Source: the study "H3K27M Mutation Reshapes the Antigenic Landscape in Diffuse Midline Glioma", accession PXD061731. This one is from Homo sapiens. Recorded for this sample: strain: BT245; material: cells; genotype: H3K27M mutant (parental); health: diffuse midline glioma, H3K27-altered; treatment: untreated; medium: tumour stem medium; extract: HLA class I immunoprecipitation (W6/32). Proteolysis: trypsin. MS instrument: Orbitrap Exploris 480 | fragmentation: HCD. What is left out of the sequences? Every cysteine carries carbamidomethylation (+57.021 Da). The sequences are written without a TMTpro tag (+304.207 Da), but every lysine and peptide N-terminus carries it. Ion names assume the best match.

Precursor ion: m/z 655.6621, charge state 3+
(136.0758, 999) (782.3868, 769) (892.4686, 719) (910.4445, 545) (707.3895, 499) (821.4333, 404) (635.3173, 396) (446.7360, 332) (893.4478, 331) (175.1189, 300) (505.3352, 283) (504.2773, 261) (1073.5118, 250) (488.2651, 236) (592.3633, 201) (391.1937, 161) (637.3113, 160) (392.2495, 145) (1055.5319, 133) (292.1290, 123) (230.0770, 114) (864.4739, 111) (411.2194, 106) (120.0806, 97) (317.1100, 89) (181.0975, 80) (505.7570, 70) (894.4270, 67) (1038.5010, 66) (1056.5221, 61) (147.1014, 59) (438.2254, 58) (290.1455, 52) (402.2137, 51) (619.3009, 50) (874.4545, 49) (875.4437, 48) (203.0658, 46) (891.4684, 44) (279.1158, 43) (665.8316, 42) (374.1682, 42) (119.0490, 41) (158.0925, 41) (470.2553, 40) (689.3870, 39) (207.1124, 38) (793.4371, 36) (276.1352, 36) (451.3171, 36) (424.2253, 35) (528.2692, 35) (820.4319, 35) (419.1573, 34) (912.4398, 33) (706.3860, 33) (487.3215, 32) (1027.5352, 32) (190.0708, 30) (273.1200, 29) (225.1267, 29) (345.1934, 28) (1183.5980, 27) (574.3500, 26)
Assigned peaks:
175.1189: y1+ +R
290.1455: y2+ +D
391.1937: y3+ +T
504.2773: y4+ +L
635.3173: y5+ +M
782.3868: y6+ +F
910.4445: y7+ +Q
1073.5118: y8+ +Y
392.2495: b1+ +S
505.3352: b2+ +I
592.3633: b3+ +S
707.3895: b4+ +D
821.4333: b5+ +N
892.4686: b6+ +A
1055.5319: b7+ +Y
1183.5980: b8+ +Q
158.0925: y1-NH3+
273.1200: y2-NH3+
374.1682: y3-NH3+
487.3215: b2-H2O+
574.3500: b3-H2O+
874.4545: b6-H2O+
875.4437: b6-NH3+
1038.5010: b7-NH3+
793.4371: a5+
864.4739: a6+
1027.5352: a7+
203.0658: internal SD
230.0770: internal DN
276.1352: internal QF
279.1158: internal FM
292.1290: internal YQ
317.1100: internal SDN
120.0806: imm F
136.0758: imm Y
1056.5221: b7+ isotope
Proposed sequence: SISDNAYQFMLTDR
How sure: 0.99
Alternative assignments: -
Mass error: +0.5 ppm
Explained intensity: 77%
Backbone bonds with an ion: 13 of 13
Order not fixed by the main ion series: none